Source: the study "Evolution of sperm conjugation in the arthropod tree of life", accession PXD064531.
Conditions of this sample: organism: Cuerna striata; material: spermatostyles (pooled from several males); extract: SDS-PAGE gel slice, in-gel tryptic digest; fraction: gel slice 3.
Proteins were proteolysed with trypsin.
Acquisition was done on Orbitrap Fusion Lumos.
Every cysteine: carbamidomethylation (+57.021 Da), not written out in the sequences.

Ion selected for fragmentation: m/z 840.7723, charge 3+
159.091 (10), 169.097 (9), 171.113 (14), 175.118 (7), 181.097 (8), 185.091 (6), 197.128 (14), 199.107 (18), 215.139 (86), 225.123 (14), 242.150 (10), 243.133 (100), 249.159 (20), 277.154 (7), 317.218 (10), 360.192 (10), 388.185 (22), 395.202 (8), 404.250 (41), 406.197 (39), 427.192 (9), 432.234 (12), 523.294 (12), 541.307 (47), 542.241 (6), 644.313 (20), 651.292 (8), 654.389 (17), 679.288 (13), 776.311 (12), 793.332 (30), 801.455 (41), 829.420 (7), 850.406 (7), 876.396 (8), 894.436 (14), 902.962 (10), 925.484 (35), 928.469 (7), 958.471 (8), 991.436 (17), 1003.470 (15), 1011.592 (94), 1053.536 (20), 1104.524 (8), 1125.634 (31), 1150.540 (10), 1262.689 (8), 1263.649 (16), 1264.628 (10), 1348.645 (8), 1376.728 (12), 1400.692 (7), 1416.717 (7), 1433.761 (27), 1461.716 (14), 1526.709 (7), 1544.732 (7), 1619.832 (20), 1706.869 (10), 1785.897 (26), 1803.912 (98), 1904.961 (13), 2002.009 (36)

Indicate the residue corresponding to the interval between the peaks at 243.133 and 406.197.
Gap 163.064: tyrosine (Y), residue mass 163.063.

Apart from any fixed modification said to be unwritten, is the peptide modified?
No modifications to list.

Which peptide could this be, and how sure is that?
1. ELYLPTPSWGNHNPIFIHSGLK (0.99)

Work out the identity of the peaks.
immonium W (159.091) | internal GL (171.113) | internal PT-H2O (181.097) | internal PS (185.091) | internal PT (199.107) | a2+ (215.139) | b2-H2O+ (225.123) | b2+ (243.133) | internal LY-CO (249.159) | internal LY (277.154) | y3+ (317.218) | b3-H2O+ (388.185) | internal IHSG (395.202) | y4+ (404.250) | b3+ (406.197) | y5-H2O+ (523.294) | y5+ (541.307) | y6+ (654.389) | internal PSWGNH (679.288) | y7+ (801.455) | y9+ (1011.592) | y10+ (1125.634) | y11+ (1262.689) | y12+ (1376.728) | y13-NH3+ (1416.717) | y13+ (1433.761) | y14+ (1619.832) | y15+ (1706.869) | y16-H2O+ (1785.897) | y16+ (1803.912) | y17+ (1904.961) | y18+ (2002.009)
Likely interfering peptide: LQEDSYDESPTTVGAPALPDWAR/3 at m/z 840.06, with y1+ (175.118) | b2+ (242.150) | y3+ (432.234) | y5+ (644.313) | y8+ (925.484) | y10+ (1053.536)